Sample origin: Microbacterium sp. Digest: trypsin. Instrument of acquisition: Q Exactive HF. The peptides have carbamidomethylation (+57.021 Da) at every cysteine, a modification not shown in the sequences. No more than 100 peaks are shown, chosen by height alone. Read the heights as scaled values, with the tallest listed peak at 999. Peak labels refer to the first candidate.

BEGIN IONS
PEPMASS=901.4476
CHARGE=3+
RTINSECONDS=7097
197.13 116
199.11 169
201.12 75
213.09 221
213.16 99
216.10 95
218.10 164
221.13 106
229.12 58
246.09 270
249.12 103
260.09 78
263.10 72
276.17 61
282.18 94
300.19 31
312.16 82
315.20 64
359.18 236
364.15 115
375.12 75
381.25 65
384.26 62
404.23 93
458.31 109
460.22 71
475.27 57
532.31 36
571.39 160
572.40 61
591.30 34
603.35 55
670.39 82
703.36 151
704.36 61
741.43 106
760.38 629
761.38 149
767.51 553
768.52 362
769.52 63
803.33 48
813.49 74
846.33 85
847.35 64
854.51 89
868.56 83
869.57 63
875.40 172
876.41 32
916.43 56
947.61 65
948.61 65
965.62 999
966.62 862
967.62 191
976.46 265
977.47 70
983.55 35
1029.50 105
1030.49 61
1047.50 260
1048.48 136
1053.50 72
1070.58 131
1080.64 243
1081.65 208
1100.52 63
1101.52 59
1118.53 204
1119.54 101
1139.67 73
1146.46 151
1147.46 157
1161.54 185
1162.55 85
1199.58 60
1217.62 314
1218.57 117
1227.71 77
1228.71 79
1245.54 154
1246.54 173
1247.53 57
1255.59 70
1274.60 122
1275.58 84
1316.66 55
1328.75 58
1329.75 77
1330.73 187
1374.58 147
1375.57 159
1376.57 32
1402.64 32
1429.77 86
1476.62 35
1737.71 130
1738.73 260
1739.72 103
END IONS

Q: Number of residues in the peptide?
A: 23 residues in total.

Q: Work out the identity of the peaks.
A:
458.31  y4
571.39  y5
767.51  y7
384.26  y7^2
868.56  y8
965.62  y9
1080.64  y10
1227.71  y11
1328.75  y12
260.09  b3
375.12  b4
846.33  b7
1146.46  b9
1245.54  b10
1374.58  b11
1737.71  b14
947.61  y9-H2O
532.31  y10-NH3^2
803.33  b13-NH3^2
1199.58  b21-NH3^2
1255.59  b22-H2O^2
364.15  TFD internal
572.40  y5 isotope
768.52  y7 isotope
769.52  y7 2nd isotope
869.57  y8 isotope
948.61  y9-H2O isotope
966.62  y9 isotope
967.62  y9 2nd isotope
1081.65  y10 isotope
1147.46  b9 isotope
1228.71  y11 isotope
1246.54  b10 isotope
1247.53  b10 2nd isotope
1329.75  y12 isotope
1738.73  b14 isotope
1739.72  b14 2nd isotope

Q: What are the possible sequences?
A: {"SGDDWERWNVETFDPTPVLGLLR": 0.99}
Further peaks fit a co-eluting peptide: NMITGAAQMDGAILVVAATDGPMAQTR/3 at m/z 901.78, with b2 246.09, y2 276.17, b3 359.18, y3 404.23, b4 460.22, y4 475.27, y6 703.36, y7 760.38, y8 875.40, y9 976.46, y10 1047.50, y11 1118.53, b13 1274.60, y13 1316.66